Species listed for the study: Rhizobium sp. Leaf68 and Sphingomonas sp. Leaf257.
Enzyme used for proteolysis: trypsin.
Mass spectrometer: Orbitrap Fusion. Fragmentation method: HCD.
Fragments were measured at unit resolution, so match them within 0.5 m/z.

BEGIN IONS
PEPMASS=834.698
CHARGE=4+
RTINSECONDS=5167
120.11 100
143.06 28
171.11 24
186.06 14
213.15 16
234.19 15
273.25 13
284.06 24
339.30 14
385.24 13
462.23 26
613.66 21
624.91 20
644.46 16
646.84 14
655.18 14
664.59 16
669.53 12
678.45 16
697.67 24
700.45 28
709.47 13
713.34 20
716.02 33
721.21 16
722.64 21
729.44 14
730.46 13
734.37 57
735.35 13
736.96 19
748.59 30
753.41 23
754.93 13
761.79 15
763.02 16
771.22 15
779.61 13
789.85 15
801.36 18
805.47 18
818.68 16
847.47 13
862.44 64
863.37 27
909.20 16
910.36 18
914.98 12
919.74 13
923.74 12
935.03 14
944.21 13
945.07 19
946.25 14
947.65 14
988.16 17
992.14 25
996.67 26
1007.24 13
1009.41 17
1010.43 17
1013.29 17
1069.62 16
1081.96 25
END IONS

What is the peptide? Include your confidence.
AVITGNLTIKDQTKPVTLNATFFGAGTNPMSK
Probability correct: 0.99

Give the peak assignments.
y2 = 234.19 | y4 = 462.23 | y6^2+ = 339.30 | y7 = 734.37 | y8 = 805.47 | y9 = 862.44 | y10 = 1009.41 | b2 = 171.11 | b4 = 385.24 | b13^2+ = 678.45 | b18^2+ = 947.65 | b8-NH3 = 753.41 | Imm-F = 120.11 | y7 isotope = 735.35 | y9 isotope = 863.37